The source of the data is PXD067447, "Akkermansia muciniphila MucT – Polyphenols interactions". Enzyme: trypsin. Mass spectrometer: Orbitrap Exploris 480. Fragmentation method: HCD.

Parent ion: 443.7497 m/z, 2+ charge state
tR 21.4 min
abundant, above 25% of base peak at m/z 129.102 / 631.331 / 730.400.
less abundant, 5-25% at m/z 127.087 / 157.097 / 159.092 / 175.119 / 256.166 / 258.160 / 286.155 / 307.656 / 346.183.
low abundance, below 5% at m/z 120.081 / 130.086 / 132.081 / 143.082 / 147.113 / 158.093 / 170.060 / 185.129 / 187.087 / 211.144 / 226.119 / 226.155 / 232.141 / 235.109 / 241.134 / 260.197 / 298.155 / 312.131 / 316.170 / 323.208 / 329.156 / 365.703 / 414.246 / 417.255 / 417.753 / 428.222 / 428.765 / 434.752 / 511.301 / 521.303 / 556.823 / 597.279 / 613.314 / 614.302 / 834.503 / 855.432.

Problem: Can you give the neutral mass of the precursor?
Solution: 885.485 Da, the result of (m/z minus 1.00728) times 2.

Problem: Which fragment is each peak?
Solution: a2 = 129.10, b2 = 157.10, y1-NH3 = 158.09, Imm-W = 159.09, y1 = 175.12, y2 = 232.14, b3 = 256.17, VW-CO internal = 258.16, VW internal = 286.16, y5-NH3²⁺ = 307.66, y5²⁺ = 316.17, y3-NH3 = 329.16, y3 = 346.18, y6²⁺ = 365.70, y4-NH3 = 428.22, y5-NH3 = 614.30, y5 = 631.33, y6 = 730.40

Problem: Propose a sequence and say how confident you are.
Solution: GVVWVNGR
Certainty: very high

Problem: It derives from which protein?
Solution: Beta-galactosidase (Amuc_1686, B2UM60), residues 554 to 561.